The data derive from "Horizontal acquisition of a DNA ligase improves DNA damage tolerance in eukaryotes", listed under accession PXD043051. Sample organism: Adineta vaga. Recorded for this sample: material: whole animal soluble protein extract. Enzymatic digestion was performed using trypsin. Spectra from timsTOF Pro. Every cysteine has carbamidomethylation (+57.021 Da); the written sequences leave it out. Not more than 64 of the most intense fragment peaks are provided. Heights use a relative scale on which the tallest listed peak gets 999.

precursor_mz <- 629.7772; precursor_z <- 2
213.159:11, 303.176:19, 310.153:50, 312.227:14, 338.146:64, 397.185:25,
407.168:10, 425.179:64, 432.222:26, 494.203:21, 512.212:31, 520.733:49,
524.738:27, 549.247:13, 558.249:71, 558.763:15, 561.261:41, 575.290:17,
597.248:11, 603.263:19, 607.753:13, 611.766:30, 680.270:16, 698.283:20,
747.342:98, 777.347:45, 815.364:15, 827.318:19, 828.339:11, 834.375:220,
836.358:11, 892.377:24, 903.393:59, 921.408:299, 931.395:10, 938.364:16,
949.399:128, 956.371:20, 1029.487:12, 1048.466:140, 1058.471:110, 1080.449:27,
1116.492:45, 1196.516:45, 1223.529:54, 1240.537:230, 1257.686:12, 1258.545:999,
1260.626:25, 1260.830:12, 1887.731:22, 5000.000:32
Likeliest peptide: (ac)-TGHSSWEEQR (confident)
Modified residues: acetylation on the N-terminus
Molecular formula: C52H75N17O20
Monoisotopic mass: 1257.5374 Da
Precursor error: +1.9 ppm
Matched intensity: 69%
Cleavages seen: 8 of 9
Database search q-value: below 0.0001
Measured neutral mass: 1257.540 Da
Fragment annotation: 303.176 = y2 | 310.153 = a3 | 338.146 = b3 | 397.185 = a4 | 407.168 = b4-H2O | 425.179 = b4 | 432.222 = y3 | 494.203 = b5-H2O | 512.212 = b5 | 520.733 = y8-H2O++ | 549.247 = y9-H2O++ | 558.249 = y9++ | 561.261 = y4 | 680.270 = b6-H2O | 698.283 = b6 | 747.342 = y5 | 827.318 = b7 | 834.375 = y6 | 903.393 = y7-H2O | 921.408 = y7 | 938.364 = b8-H2O | 956.371 = b8 | 1058.471 = y8 | 1258.545 = precursor